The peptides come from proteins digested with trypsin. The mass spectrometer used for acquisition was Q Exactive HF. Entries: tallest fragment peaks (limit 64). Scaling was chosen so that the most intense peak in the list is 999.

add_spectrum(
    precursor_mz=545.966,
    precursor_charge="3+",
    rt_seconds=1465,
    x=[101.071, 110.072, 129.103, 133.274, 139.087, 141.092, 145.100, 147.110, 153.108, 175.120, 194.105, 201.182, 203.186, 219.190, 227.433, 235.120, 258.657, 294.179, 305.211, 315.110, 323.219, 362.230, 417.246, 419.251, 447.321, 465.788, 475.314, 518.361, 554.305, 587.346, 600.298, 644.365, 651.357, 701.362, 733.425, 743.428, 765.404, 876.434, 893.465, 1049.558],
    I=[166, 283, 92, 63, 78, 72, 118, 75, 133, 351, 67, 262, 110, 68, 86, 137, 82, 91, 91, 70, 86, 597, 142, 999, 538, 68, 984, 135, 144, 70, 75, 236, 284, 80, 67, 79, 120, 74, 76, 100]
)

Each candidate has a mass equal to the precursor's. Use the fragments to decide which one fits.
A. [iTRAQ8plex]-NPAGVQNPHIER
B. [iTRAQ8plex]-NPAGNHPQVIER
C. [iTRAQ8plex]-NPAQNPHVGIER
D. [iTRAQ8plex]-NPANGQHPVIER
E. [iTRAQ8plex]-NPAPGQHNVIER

Choose A, [iTRAQ8plex]-NPAGVQNPHIER.

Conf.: 99%
Assignments: 101.071 -> Q immonium; 110.072 -> H immonium; 175.120 -> y1; 305.211 -> whole tag; 417.246 -> y3; 419.251 -> b1; 554.305 -> y4; 587.346 -> b3; 644.365 -> b4; 651.357 -> y5; 743.428 -> b5; 765.404 -> y6; 876.434 -> y7-NH3; 893.465 -> y7; 1049.558 -> y9